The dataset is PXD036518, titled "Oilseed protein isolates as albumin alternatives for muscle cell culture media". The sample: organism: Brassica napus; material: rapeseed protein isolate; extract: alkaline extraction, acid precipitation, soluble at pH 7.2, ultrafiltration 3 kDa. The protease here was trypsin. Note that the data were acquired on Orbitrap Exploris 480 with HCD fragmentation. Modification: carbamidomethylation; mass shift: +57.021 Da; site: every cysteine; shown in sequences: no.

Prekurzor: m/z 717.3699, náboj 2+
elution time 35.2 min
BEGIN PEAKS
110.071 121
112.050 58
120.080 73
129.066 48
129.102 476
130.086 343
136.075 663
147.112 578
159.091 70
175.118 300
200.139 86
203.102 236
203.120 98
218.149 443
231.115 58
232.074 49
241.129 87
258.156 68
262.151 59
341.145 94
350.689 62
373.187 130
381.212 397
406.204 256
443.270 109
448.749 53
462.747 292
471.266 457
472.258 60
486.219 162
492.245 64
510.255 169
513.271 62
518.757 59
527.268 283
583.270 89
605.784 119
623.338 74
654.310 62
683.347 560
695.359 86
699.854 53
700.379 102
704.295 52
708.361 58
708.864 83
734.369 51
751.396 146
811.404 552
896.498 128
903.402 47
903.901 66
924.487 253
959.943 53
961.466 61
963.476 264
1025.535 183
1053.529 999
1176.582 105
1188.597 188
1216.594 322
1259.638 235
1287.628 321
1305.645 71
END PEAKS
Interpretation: TRGGVPDQLEYAK
Confidence in the match: 99%
PTMs: none
Theoretical neutral mass: 1432.7310 Da
Precursor error: -4.0 ppm
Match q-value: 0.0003
Precursor neutral mass: 1432.725 Da
Fragment annotation:
b10 1053.529
imm(Y) 136.075
y1 147.112
b7 683.347
b8 811.404
y1-H2O 129.102
b5 471.266
y2 218.149
y3 381.212
y1-NH3 130.086
b11 1216.594
b12 1287.628
b9(2+) 462.747
b10(2+) 527.268
y8 963.476
b8(2+) 406.204
b9 924.487
a12 1259.638
a11 1188.597
a10 1025.535
y4 510.255
internal-DQLE 486.219
y6 751.396
a9 896.498
a5 443.270
y11 1176.582
internal-PDQ 341.145
internal-PDQLE 583.270
b2-NH3 241.129
y2-H2O 200.139
parent-NH3(2+) 708.864
y5 623.338
b2 258.156
y4-H2O 492.245
b10-NH3(2+) 518.757
parent-H2O(2+) 708.361
y6-NH3 734.369